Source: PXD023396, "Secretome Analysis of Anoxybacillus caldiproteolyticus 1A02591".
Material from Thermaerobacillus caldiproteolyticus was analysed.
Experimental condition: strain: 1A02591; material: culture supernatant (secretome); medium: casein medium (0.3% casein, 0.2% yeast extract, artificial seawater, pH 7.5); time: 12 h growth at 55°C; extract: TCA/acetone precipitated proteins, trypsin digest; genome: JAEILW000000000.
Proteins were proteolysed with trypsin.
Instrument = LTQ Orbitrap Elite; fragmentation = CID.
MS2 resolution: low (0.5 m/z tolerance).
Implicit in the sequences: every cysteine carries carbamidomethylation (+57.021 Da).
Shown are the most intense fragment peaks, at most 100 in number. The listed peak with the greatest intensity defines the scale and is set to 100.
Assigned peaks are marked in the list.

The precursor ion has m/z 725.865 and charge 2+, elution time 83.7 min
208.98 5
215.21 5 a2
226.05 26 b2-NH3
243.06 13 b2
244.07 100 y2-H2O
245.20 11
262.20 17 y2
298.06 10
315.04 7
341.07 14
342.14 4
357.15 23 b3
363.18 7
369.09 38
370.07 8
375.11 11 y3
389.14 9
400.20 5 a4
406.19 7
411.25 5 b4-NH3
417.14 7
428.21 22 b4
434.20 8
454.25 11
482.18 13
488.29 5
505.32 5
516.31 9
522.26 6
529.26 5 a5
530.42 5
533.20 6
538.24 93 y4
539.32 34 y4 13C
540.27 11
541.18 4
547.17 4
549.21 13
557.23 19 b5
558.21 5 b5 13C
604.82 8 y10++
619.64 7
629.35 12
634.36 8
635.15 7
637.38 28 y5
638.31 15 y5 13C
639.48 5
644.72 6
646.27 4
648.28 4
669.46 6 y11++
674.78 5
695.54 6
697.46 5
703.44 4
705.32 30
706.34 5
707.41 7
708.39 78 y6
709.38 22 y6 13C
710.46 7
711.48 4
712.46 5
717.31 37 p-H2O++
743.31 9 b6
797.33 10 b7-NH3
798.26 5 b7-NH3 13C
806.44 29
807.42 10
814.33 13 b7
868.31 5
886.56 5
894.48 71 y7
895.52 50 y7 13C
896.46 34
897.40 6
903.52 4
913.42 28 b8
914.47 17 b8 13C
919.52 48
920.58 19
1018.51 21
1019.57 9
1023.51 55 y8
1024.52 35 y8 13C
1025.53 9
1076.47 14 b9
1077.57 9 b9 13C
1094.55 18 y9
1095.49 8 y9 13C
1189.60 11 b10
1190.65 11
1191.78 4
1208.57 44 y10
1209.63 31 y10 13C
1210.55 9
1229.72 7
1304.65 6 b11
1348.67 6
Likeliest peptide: LENAEWAVYIDK
Match confidence: near certain
Other candidates: nothing close
Chemical formula: C67H99N15O21
Explained intensity: 63%
From protein: Oligopeptide transport system substrate-binding protein (HNR31_001697, A0A7W0BXU7)
Position in protein: 425-436
Organism: Thermaerobacillus caldiproteolyticus
Neutral mass: 1449.715 Da